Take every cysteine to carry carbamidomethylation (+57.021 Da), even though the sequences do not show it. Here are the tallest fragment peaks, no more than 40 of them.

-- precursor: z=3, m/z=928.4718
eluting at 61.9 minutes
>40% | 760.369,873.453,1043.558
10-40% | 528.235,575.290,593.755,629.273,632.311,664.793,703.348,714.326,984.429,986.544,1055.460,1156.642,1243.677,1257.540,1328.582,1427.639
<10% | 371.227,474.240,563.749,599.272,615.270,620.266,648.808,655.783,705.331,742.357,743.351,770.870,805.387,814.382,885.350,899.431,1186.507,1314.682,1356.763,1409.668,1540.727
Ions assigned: y4 (474.24); y5 +T (575.29); y6 +G (632.31); y7 +A (703.35); y8 +G (760.37); y9 +I (873.45); y10 +L (986.54); y11 +G (1043.56); y12 +L (1156.64); y13 +S (1243.68); y14 +I (1356.76); b8 (885.35); b9 +V (984.43); b10 +A (1055.46); b10(2+) (528.24); b11 +M (1186.51); b11(2+) (593.76); b12 +A (1257.54); b12(2+) (629.27); b13 +A (1328.58); b13(2+) (664.79); b14 +V (1427.64); b14(2+) (714.33); b15 +I (1540.73); b15(2+) (770.87); b16(2+) +S (814.38); b18(2+) +LG (899.43); y8-18 (742.36); y8-17 (743.35); b12-18(2+) (620.27); b13-18(2+) (655.78); b16-18(2+) (805.39); int(AVIS) (371.23)
Proposed peptides: {"LSHDTDSEVAMAAVISLGLIGAGTNNAR": "moderate, 70%", "LSHDSDTEVAMAAVISLGLIGAGTNNAR": "very weak, 30%"}
Another sequence also explains some of the peaks.

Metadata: For digestion, trypsin was used. Analysis was carried out on Q Exactive HF.